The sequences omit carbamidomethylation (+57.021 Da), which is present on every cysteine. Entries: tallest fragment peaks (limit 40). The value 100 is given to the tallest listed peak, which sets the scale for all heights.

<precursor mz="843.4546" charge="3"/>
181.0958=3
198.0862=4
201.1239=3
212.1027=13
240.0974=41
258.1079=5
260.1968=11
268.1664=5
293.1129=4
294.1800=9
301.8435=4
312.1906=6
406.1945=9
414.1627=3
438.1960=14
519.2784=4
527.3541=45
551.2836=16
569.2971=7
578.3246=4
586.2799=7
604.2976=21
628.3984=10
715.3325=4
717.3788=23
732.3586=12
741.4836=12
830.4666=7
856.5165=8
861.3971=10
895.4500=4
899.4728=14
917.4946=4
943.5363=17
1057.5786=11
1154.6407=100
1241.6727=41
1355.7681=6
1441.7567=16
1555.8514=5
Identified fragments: 260.1968: y2, 527.3541: y5, 628.3984: y6, 741.4836: y7, 856.5165: y8, 943.5363: y9, 1057.5786: y10, 1154.6407: y11, 1241.6727: y12, 258.1079: b2, 569.2971: b5, 732.3586: b6, 861.3971: b7, 240.0974: b2-18, 438.1960: b4-18, 551.2836: b5-18, 715.3325: b6-17, 201.1239: internal LS, 212.1027: internal PN, 268.1664: internal PAV, 293.1129: internal YE, 294.1800: internal PTL-18, 312.1906: internal PTL, 406.1945: internal LYE, 414.1627: internal PNSD, 519.2784: internal LYEI, 604.2976: internal PTLYE, 717.3788: internal PTLYEI
Top candidate: (+42.01)-SQPTLYEILSLSPNSDLTPAVIK
Confidence in the match: 99%
Formula: C114H186N26O38; Calculated monoisotopic mass: 2527.3421 Da; Share of listed intensity explained: 86%; Backbone bonds with an ion: 13 of 22; Protein: Diphthamide biosynthesis protein 4 (SMACR_00624, A0A8S8ZTF8); Organism: Sordaria macrospora; Precursor neutral mass: 2527.342 Da

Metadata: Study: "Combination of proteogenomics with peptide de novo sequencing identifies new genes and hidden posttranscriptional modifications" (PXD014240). The origin of the sample is Sordaria macrospora. Sample conditions: strain: R19027 (wild type); genotype: wild type; genome: PRJNA391581; material: mycelium; time: 7 days; medium: BMM liquid medium; method: trypsin digestion, pH 8. The peptides result from digestion with trypsin.